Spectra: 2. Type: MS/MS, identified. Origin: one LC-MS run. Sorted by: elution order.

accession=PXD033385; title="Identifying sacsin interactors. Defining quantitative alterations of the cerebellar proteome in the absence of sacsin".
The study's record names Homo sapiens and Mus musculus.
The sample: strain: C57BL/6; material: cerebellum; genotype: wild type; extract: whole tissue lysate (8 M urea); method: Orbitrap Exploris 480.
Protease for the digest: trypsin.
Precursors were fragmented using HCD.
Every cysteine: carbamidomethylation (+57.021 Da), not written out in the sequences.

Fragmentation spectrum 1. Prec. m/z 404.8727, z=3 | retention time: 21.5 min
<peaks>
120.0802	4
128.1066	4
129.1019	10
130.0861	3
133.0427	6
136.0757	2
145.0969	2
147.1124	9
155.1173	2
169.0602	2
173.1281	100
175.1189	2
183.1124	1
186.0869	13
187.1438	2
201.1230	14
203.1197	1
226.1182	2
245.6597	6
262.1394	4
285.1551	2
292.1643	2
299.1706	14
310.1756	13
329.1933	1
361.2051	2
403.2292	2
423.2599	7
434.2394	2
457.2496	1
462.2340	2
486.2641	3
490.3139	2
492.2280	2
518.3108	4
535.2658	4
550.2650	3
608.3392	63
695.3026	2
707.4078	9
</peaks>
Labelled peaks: 147.11: y1, 262.14: y2, 361.21: y3, 535.27: y5, 695.30: y6, 203.12: b3^2, 518.31: b4, 129.10: y1-H2O, 130.09: y1-NH3, 490.31: a4, 120.08: Imm-F, 133.04: Imm-C(cam)
Top hit: FRTICSSVDK
ID confidence: 90%
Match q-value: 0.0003; Order taken from the database: F1-T3

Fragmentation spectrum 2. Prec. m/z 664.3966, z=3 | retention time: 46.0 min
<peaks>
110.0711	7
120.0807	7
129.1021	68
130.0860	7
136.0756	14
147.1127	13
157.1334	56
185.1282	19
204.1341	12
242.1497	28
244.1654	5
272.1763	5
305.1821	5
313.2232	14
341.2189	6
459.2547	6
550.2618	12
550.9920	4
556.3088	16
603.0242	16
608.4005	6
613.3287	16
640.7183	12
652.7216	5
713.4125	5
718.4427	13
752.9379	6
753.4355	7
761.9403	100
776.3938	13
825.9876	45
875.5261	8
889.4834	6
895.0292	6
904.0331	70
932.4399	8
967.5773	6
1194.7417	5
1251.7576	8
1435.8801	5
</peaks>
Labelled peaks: 147.11: y1, 204.13: y2, 305.18: y3, 459.25: y5, 556.31: y6, 613.33: y7, 776.39: y8, 889.48: y9, 713.41: y14^2, 761.94: y15^2, 825.99: y16^2, 875.53: y17^2, 904.03: y18^2, 603.02: y18^3, 640.72: y19^3, 185.13: b2, 242.15: b3, 341.22: b4, 608.40: b12^2, 1435.88: b14, 718.44: b14^2, 129.10: y1-H2O, 130.09: y1-NH3, 752.94: y15-H2O^2, 895.03: y18-H2O^2, 157.13: a2, 313.22: a4, 136.08: Imm-Y, 753.44: y15-H2O^2 13C
Top hit: AIGVKPPRGILLYGPPGTGK
ID confidence: 99%
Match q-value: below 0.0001; Protein match: Transitional endoplasmic reticulum ATPase (VCP, P55072); Order taken from the database: P7-L11, P16-G17